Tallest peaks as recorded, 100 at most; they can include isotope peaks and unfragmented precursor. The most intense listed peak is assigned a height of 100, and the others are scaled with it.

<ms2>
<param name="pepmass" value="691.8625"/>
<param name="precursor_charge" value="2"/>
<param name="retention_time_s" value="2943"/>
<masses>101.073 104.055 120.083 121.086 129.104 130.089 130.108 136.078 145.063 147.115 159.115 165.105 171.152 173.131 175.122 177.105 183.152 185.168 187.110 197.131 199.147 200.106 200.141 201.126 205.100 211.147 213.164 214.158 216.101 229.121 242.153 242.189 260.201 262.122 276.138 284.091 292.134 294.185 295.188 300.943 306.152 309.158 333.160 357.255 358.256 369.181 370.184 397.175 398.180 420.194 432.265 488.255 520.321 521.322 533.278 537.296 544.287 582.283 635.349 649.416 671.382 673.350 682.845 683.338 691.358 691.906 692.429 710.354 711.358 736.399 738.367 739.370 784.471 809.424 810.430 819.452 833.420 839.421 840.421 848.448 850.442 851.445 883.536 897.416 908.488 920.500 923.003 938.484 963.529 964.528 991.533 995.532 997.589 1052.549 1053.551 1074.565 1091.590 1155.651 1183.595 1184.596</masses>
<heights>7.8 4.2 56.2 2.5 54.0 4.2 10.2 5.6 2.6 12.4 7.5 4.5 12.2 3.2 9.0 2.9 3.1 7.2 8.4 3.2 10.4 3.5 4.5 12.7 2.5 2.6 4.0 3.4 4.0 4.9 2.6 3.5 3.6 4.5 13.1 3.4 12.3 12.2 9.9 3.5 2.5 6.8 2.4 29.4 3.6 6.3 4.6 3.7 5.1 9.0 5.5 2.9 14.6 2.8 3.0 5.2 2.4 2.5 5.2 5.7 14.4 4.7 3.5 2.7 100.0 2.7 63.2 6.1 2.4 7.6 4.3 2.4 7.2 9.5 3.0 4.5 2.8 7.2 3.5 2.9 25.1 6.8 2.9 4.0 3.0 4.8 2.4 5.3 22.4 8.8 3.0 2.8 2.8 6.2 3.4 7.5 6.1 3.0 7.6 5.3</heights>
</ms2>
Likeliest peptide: SGFQLNTDYPIK, probability 0.99
Matched intensity: 40%
Cleavages seen: 10 of 11
From protein: Probable nicotinate-nucleotide adenylyltransferase (nadD, A0A1D2LBH4)
Location: 135-146
Species: Brochothrix thermosphacta
Marked peaks:
120.083	imm. F
129.104	y1-H2O+
357.255	y3+
850.442	y7+
963.529	y8+
520.321	y4+
147.115	y1+
292.134	b3+
130.108	y1-H2O+ iso1
420.194	b4+
964.528	y8+ iso1
101.073	imm. Q
736.399	y6+
1074.565	y9-NH3+
851.445	y7+ iso1
1091.590	y9+
136.078	imm. Y
635.349	y5+
537.296	y9-H2O++
130.089	y1-NH3+
260.201	y2+
358.256	y3+ iso1
242.189	y2-H2O+
533.278	b5+
833.420	y7-NH3+
521.322	y4+ iso1
145.063	b2+
121.086	imm. F iso1
333.160	int. GFQ
Apparently also in the isolation window: DIGTNVLPNAELK (2+), giving b2+ 229.121, y6+ 671.382, y7+ 784.471, y8+ 883.536, b10+ 995.532, y9+ 997.589, y11+ 1155.651

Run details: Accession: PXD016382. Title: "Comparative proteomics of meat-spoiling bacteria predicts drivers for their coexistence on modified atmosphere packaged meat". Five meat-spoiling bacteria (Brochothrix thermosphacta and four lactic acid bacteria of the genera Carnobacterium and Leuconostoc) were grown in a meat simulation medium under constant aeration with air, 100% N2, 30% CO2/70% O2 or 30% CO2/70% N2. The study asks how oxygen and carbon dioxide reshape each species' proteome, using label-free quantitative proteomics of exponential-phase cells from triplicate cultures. The sample: material: bacterial cells; medium: meat simulation medium; time: exponential growth phase. Digestion protease: trypsin. Instrument: Q Exactive HF-X, HCD.